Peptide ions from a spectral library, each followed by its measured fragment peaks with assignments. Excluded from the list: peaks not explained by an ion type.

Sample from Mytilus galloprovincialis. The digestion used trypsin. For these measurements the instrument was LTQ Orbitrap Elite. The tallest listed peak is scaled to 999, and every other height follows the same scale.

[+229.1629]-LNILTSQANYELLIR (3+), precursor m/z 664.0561
  (457.2964,999) (b2)
  (570.3821,773) (b3)
  (683.4628,601) (b4)
  (920.5148,408) (y7)
  (542.3871,405) (a3)
  (991.5527,335) (y8)
  (766.5015,285) (b5-H2O)
  (136.0754,242) (Imm-Y)
  (514.3736,238) (y4)
  (1102.5909,228) (y9-NH3)
  (175.1190,153) (y1)
  (230.1703,149) (tag ion)
Assignment confidence: near certain

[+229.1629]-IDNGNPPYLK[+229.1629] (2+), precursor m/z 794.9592
  (846.5283,999) (y5)
  (743.3872,723) (b5)
  (230.1700,704) (tag ion)
  (749.4758,390) (y4)
  (715.3913,353) (a5)
  (458.2803,249) (b2)
  (376.2744,201) (y1)
  (652.4245,145) (y3)
  (629.3446,125) (b4)
  (315.2593,122) (a1)
  (343.2555,115) (b1)
  (489.3597,112) (y2)
  (572.3250,111) (b3)
  (840.4370,91) (b6)
  (786.4404,80) (precursor-NH3 2+)
  (471.2580,74) (internal PPYL)
  (358.1766,55) (internal PPY)
Assignment confidence: near certain

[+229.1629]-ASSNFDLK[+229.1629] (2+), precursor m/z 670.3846
  (230.1696,999) (tag ion)
  (851.4074,962) (b6)
  (489.3588,636) (y2)
  (376.2751,225) (y1)
  (301.2070,220) (b1)
  (964.4888,196) (b7)
  (604.3867,189) (y3)
  (273.2112,187) (a1)
  (589.3115,185) (b4)
  (1039.5588,148) (y7)
  (388.2389,147) (b2)
  (447.2758,125) (a3)
  (475.2712,117) (b3)
  (708.3833,110) (a5)
  (736.3839,96) (b5)
  (561.3209,81) (a4)
  (751.4525,74) (y4)
  (952.5229,65) (y6)
  (360.2452,59) (a2)
  (120.0806,38) (Imm-F)
Assignment confidence: near certain